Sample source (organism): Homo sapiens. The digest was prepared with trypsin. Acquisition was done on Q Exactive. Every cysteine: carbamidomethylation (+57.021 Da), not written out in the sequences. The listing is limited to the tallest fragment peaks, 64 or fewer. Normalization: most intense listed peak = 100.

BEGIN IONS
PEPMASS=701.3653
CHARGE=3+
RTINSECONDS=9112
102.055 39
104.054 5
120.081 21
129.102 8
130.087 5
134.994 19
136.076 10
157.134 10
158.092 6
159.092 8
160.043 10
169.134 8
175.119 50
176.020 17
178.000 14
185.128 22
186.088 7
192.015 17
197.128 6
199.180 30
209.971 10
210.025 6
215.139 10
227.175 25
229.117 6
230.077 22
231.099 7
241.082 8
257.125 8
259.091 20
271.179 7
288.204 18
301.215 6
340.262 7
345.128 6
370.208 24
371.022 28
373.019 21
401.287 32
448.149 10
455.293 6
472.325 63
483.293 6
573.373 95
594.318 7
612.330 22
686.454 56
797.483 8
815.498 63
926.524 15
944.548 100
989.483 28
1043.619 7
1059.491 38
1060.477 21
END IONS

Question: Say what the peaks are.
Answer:
ion	m/z
y1	175.119
y2	288.204
y3	401.287
y4	472.325
y5	573.373
y6	686.454
y7	815.498
y8	944.548
y9	1043.619
b2	185.128
b4	370.208
b5	483.293
b6	612.330
b10	1059.491
y1-NH3	158.092
y2-NH3	271.179
y4-NH3	455.293
y7-H2O	797.483
y8-H2O	926.524
b6-H2O	594.318
a2	157.134
internal-GQ	186.088
internal-LT-H2O	197.128
internal-LL-CO	199.180
internal-LT	215.139
internal-LL	227.175
internal-VE	229.117
internal-ND	230.077
internal-EE-CO	231.099
internal-EE-H2O	241.082
internal-AGQ	257.125
internal-EE	259.091
internal-SMND	448.149
immonium E	102.055
immonium M	104.054

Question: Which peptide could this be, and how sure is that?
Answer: LAGQLESMNDVEELTALLR
Probability correct: 99%

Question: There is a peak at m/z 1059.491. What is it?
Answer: That peak, m/z 1059.491, is b10: the first 10 residues (LAGQLESMND), charge 1+.

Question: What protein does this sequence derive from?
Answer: Smoothelin (SMTN, P53814), residues 82 to 100.

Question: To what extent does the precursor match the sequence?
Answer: The calculated m/z is 701.3648, so the error is +0.7 ppm.